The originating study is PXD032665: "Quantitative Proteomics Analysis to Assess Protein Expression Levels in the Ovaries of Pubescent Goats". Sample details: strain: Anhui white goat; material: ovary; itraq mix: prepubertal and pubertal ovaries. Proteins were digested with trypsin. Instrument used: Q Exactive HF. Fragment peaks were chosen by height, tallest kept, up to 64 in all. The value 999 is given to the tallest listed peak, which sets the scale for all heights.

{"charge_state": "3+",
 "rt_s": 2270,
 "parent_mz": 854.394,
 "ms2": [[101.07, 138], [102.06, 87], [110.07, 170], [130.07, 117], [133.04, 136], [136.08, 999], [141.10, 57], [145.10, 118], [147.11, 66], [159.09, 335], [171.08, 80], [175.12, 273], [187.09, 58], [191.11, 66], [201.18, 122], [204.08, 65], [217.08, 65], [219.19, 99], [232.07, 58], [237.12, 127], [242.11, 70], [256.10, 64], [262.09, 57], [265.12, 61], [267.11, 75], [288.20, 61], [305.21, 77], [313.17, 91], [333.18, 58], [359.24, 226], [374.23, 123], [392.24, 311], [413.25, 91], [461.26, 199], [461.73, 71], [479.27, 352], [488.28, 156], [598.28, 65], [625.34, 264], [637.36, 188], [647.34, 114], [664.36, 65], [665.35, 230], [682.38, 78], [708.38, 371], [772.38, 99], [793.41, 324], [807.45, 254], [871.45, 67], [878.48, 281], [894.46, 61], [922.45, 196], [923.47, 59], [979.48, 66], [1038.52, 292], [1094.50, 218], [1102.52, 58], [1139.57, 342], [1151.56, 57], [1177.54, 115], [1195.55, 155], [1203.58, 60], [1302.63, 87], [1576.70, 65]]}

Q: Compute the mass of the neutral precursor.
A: 2560.160 Da = 3 × (m/z − 1.00728).

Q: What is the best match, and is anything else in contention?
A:
- (itraq8)-SSWQEGDTYTC(cam)AVM(ox)HEALR - 99%

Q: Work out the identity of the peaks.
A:
101.07 immonium Q
102.06 immonium E
110.07 immonium H
133.04 immonium C(cam)
136.08 immonium Y
159.09 immonium W
175.12 y1
204.08 int(C(cam)A-CO)
217.08 int(DT)
232.07 int(C(cam)A)
237.12 int(TY-CO)
262.09 int(TC(cam))
265.12 int(TY)
267.11 int(HE)
288.20 y2
305.21 whole tag
313.17 y5^2
359.24 y3
392.24 b1
461.26 b2-H2O
479.27 b2
488.28 y4
625.34 y5
637.36 a3
647.34 b3-H2O
665.35 b3
708.38 y6-CH4SO
772.38 y6
793.41 b4
807.45 y7-CH4SO
871.45 y7
878.48 y8-CH4SO
894.46 a5
922.45 b5
979.48 b6
1038.52 y9-CH4SO
1094.50 b7
1102.52 y9
1139.57 y10-CH4SO
1177.54 b8-H2O
1195.55 b8
1203.58 y10
1302.63 y11-CH4SO

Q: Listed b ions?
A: b1, b2, b3, b4, b5, b6, b7 and b8.

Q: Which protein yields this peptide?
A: Ig-like domain-containing protein (A0A8C2PE32), residues 187 to 205 (other genes whose proteins hold it: 5).

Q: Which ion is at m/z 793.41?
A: m/z 793.41 represents b4, namely the first 4 residues (SSWQ), charge 1+.

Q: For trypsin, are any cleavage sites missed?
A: Count: 0.